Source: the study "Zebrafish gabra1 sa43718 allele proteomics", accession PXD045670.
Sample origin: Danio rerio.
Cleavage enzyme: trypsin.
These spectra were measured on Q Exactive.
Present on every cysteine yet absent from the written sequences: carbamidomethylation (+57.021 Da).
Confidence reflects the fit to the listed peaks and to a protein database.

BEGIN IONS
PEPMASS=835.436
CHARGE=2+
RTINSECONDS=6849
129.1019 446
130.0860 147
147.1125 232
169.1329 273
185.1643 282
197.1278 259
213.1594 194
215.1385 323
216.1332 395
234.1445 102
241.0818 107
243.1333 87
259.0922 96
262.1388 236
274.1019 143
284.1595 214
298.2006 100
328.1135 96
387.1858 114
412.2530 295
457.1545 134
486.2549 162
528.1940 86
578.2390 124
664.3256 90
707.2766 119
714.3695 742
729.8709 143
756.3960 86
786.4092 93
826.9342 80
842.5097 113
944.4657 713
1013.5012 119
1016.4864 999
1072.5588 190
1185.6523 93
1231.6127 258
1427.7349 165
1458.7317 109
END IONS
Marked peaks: 147.1125: y(1) +K | 262.1388: y(2) +D | 578.2390: y(5) +SND | 707.2766: y(6) +E | 1016.4864: y(9) +PLV | 1231.6127: y(11) +SK | 1427.7349: y(13) +PV | 714.3695: y(13)++ | 243.1333: b(2) +EI | 129.1019: y(1)-H2O | 130.0860: y(1)-NH3 | 215.1385: a(2) | 169.1329: int PV-CO | 197.1278: int PV | 216.1332: int SK | 284.1595: int PVS | 412.2530: int PVSK
Matches: {"EIPVSKPLVESNDDK": 0.99}
Elemental formula: C72H120N18O27
Theoretical neutral mass: 1668.8570 Da
Matched intensity: 61%
Bonds covered: 7 of 14
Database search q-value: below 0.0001
Source protein: Metadherin a (mtdha, A0A2R8QJH1)
Order not shown by the fragments: E1-I2, P3-V4, S5-K6, P7-V9, S11-D13
Looks chimeric with: VLSGELKPSQEQLDK (2+), giving 213.1594: b(2) | 486.2549: b(5) | 944.4657: y(8) | 1072.5588: y(9) | 1458.7317: y(13)